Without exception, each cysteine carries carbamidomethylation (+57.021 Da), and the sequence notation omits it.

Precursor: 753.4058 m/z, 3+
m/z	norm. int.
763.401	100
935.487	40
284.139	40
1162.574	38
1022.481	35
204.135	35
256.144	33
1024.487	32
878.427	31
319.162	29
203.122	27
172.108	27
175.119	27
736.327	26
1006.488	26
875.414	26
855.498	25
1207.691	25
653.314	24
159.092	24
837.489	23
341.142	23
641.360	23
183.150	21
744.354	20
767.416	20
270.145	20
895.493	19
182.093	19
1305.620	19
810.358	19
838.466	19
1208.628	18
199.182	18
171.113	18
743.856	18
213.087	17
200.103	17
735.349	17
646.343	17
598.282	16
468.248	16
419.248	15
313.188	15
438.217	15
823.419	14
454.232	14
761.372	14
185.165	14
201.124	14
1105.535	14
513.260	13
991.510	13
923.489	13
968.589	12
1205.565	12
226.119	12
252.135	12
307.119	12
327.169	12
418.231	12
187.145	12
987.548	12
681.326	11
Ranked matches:
1. KIVGENITLQGNLDPQDLYK | probable, 90%
Modified residues: none
Calculated mass: 2257.1954 Da
Bonds covered: 8 of 19
Source protein: Uroporphyrinogen decarboxylase (A0A8R2ALX9)
Protein positions: 290-309
Precursor neutral mass: 2257.196 Da
Order not fixed by the main ion series: K1-N6, I7-T8, P15-K20
Interpreted peaks: 763.401 is y6; 878.427 is y7 +D; 991.510 is y8 +L; 1105.535 is y9 +N; 1162.574 is y10 +G; 641.360 is b6; 855.498 is b8 +IT; 968.589 is b9 +L; 837.489 is b8-H2O; 838.466 is b8-NH3; 419.248 is b8-H2O²⁺; 454.232 is internal-LDPQ

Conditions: The analysed material came from Bombyx mori. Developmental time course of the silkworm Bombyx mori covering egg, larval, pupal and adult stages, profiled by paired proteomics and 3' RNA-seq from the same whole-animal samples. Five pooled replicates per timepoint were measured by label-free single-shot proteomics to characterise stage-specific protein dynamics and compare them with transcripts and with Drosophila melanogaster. Sample details: material: whole animal; time: pupa, day 3 post-pupation; stage: pupa. The proteins underwent trypsin digestion. MS2 spectra: HCD, acquired on Orbitrap Exploris 480.